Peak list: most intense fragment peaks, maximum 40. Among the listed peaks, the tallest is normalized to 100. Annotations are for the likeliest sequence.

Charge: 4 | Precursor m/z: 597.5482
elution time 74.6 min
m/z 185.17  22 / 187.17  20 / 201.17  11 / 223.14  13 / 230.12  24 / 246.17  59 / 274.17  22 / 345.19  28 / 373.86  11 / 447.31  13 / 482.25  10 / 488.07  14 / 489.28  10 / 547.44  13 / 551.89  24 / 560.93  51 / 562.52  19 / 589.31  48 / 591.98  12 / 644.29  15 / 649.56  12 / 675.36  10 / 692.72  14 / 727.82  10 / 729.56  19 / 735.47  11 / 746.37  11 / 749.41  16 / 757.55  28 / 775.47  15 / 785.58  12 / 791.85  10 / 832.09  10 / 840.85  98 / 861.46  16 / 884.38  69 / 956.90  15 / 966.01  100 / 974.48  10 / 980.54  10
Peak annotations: [(447.31, "y3"), (675.36, "y5"), (746.37, "y6"), (373.86, "y6++"), (861.46, "y7"), (974.48, "y8"), (727.82, "y13++"), (791.85, "y14++"), (840.85, "y15++"), (560.93, "y15+++"), (884.38, "y16++"), (644.29, "y17+++"), (185.17, "b2"), (345.19, "b3")]
Proposed peptides:
1) ALC(+57.02)IYSPEGHALTLDALDHYK (99%)
Chemical formula: C107H163N27O33S | Calculated monoisotopic mass: 2386.1627 Da | Mass error: +0.4 ppm | Cleavages seen: 12 of 20 | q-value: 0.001 | Neutral mass: 2386.164 Da

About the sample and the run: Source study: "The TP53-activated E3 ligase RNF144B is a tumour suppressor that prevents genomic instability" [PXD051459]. The sample derives from Mus musculus. The sample: material: oncogene-expressing (E1A, HRas G12V) mouse embryonic fibroblasts; genotype: Rnf144b knockdown (shRNA); medium: DMEM with 10% FBS. The sample was digested using trypsin. Instrument used: Orbitrap Eclipse. Fragmentation used: HCD. Fragment tolerance: 0.5 m/z.